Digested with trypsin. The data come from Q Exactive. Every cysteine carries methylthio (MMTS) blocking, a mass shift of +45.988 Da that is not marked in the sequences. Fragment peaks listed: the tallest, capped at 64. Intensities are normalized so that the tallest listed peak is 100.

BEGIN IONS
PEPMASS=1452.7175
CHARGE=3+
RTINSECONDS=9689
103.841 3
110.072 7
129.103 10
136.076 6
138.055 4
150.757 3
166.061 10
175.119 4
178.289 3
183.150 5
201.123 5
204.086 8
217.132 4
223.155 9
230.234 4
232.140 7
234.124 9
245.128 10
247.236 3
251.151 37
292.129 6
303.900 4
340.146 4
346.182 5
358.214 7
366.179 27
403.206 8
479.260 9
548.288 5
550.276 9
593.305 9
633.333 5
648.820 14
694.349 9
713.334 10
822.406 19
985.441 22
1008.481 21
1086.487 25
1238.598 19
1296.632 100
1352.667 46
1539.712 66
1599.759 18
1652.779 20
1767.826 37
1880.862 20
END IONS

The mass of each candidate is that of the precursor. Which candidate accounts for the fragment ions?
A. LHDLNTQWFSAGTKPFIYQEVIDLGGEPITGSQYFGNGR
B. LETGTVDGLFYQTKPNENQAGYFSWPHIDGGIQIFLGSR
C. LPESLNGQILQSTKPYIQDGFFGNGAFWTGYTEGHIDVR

(A)

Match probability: 0.99
Peaks accounted for:
110.07	imm H
136.08	imm Y
175.12	y1
217.13	int(PF-CO)
223.16	a2
232.14	y2
245.13	int(PF)
251.15	b2
292.13	int(YQ)
346.18	y3
358.21	int(PFI)
366.18	b3
403.21	y4
479.26	b4
550.28	y5
593.31	b5
648.82	y12 2+
694.35	b6
713.33	y6
822.41	b7
985.44	y9
1008.48	b8
1086.49	y10
1238.60	b21 2+
1296.63	y12
1352.67	b23 2+
1539.71	y15
1652.78	y16
1767.83	y17